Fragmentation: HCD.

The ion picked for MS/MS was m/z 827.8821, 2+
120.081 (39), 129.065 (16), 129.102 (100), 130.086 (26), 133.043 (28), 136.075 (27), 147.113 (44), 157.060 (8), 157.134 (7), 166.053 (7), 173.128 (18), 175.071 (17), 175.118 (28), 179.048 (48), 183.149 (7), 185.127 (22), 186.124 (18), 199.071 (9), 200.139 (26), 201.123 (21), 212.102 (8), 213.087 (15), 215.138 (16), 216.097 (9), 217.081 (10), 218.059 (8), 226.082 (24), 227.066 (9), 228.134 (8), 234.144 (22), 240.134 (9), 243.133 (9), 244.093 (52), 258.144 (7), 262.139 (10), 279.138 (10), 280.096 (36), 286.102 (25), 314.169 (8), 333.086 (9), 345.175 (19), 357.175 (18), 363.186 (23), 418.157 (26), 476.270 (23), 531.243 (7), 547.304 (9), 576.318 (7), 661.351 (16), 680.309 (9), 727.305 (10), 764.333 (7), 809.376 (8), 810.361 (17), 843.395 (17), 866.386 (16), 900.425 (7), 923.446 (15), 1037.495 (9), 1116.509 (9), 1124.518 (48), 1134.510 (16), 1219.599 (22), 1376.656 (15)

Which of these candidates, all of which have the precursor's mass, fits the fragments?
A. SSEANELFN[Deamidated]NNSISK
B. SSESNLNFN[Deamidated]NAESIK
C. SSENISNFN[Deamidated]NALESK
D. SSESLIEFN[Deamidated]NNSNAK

Which one? C, SSENISNFN[Deamidated]NALESK.

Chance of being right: 95%
Peak identities:
147.113,y(1)+
234.144,y(2)+
363.186,y(3)+
476.270,y(4)+
547.304,y(5)+
661.351,y(6)+
923.446,y(8)+
1037.495,y(9)+
1124.518,y(10)+
175.071,b(2)+
418.157,b(4)+
531.243,b(5)+
129.102,y(1)-H2O+
130.086,y(1)-NH3+
345.175,y(3)-H2O+
1219.599,y(11)-H2O+
157.060,b(2)-H2O+
286.102,b(3)-H2O+
314.169,int(ALE)
357.175,int(ENI)
120.081,imm(F)